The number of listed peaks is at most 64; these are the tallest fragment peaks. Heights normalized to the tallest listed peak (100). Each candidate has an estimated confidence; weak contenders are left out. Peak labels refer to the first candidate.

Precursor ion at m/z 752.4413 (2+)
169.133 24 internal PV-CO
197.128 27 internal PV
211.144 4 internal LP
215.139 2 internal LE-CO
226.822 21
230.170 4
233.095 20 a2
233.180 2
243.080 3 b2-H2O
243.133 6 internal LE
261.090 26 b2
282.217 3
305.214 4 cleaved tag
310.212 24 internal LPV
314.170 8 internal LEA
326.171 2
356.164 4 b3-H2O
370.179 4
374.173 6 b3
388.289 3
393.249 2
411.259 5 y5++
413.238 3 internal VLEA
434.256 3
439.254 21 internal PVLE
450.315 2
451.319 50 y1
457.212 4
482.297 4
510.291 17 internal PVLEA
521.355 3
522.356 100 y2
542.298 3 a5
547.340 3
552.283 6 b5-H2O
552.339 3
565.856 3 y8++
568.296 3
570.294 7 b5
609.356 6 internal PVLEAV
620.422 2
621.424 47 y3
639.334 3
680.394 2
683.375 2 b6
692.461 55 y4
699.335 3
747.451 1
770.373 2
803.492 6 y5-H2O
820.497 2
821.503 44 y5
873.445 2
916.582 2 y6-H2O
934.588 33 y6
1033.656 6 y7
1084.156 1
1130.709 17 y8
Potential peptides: {"EMLPVLEAVAK[+304.2071]": "confident, 99%"}
Modified residues: a TMTpro tag on K11; Monoisotopic mass: 1502.8703 Da; Intensity explained: 87%; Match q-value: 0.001; Observed mass: 1502.868 Da

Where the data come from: Peptides were generated by digestion with trypsin. Instrument: Orbitrap Fusion Lumos.